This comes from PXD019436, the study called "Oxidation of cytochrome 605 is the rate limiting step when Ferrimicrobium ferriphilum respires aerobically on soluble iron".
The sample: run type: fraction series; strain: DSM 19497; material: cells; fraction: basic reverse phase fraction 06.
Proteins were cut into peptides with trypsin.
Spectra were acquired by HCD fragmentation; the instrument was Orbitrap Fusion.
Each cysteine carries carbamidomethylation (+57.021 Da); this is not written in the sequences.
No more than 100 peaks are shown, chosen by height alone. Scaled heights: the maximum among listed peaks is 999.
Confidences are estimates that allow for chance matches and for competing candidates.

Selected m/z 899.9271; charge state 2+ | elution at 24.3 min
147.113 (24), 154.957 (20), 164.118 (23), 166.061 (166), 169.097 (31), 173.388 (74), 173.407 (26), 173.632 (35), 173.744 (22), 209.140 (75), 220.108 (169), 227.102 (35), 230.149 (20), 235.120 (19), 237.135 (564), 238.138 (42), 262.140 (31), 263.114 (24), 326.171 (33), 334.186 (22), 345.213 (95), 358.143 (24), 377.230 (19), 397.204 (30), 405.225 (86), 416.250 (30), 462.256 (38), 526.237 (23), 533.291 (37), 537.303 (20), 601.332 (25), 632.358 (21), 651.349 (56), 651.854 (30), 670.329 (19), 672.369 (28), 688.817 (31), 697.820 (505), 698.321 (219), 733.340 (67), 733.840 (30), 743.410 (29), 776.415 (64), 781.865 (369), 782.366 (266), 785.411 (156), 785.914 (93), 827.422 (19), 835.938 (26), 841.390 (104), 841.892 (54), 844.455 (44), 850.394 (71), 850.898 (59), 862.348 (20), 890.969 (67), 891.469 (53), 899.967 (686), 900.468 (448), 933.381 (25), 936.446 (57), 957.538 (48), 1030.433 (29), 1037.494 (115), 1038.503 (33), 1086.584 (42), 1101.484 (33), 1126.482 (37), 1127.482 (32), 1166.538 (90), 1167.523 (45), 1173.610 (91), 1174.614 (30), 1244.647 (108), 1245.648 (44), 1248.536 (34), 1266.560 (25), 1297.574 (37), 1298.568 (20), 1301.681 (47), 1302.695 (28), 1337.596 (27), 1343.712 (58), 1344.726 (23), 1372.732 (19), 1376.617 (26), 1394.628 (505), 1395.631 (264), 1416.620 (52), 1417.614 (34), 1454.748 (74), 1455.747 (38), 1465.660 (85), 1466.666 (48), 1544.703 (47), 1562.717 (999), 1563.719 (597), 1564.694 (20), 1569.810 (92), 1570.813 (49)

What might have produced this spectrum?
1) VHPAPMETCGSVASLDK, probability 99%

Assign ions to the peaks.
147.113 y1 | 169.097 int. PA | 209.140 a2 | 235.120 int. HP | 237.135 b2 | 238.138 b2 iso1 | 262.140 y2 | 334.186 b3 | 358.143 int. PME | 377.230 a4 | 405.225 b4 | 462.256 y4 | 526.237 int. PAPME | 533.291 y5 | 632.358 y6 | 688.817 y13-H2O++ | 697.820 y13++ | 698.321 y13++ iso1 | 733.340 y14++ | 733.840 y14++ iso1 | 776.415 y8 | 781.865 y15++ | 782.366 y15++ iso1 | 841.390 y16-H2O++ | 841.892 y16-H2O++ iso1 | 850.394 y16++ | 850.898 y16++ iso1 | 936.446 y9 | 1037.494 y10 | 1038.503 y10 iso1 | 1166.538 y11 | 1266.560 b12 | 1297.574 y12 | 1298.568 y12 iso1 | 1337.596 b13 | 1376.617 y13-H2O | 1394.628 y13 | 1395.631 y13 iso1 | 1465.660 y14 | 1466.666 y14 iso1 | 1544.703 y15-H2O | 1562.717 y15 | 1563.719 y15 iso1